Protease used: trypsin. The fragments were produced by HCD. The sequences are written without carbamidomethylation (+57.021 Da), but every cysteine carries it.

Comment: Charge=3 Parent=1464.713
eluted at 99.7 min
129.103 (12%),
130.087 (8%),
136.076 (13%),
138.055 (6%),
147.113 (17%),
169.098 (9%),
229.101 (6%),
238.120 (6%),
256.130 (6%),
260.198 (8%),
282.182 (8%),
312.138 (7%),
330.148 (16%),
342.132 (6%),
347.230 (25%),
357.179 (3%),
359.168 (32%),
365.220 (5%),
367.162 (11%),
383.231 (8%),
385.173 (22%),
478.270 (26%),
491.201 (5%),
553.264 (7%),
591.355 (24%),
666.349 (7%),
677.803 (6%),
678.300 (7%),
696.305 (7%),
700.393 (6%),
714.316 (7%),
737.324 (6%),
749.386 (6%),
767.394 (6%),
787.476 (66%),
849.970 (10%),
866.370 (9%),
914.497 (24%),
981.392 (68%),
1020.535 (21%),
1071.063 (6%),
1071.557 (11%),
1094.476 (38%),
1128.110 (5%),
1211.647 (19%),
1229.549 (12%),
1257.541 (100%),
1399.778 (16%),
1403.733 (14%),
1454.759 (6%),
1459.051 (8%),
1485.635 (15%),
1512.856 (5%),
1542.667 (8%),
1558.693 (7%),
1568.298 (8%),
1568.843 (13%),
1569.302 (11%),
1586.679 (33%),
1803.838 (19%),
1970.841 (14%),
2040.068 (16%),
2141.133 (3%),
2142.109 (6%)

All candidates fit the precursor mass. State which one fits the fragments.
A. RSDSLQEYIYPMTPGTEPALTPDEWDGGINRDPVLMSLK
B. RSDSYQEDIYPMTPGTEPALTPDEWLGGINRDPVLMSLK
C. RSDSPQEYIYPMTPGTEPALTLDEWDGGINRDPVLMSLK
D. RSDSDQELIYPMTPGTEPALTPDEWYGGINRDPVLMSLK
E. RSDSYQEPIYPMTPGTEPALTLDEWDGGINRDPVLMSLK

Choose B, RSDSYQEDIYPMTPGTEPALTPDEWLGGINRDPVLMSLK.

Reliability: 99%
Peak labels:
147.113,y1
260.198,y2
347.230,y3
478.270,y4
591.355,y5
787.476,y7
1399.778,y13
700.393,y13^2
1512.856,y14
849.970,y15^2
914.497,y16^2
2040.068,y18
1020.535,y18^2
1071.063,y19^2
1211.647,y22^2
1403.733,y26^2
1568.298,y29^2
359.168,b3
737.324,b6
866.370,b7
981.392,b8
491.201,b8^2
1094.476,b9
1257.541,b10
677.803,b11^2
1485.635,b12
1586.679,b13
1970.841,b17
129.103,y1-H2O
130.087,y1-NH3
1229.549,a10
1558.693,a13
1459.051,prec-NH3^3
169.098,int PA
229.101,int PM
238.120,int TPG-H2O
256.130,int TPG
282.182,int PAL
312.138,int PMT-H2O
330.148,int PMT
342.132,int PDE
357.179,int TPGT
383.231,int PALT
385.173,int PGTE
553.264,int PGTEPA
136.076,immonium Y
678.300,b11^2 iso1
1071.557,y19^2 iso1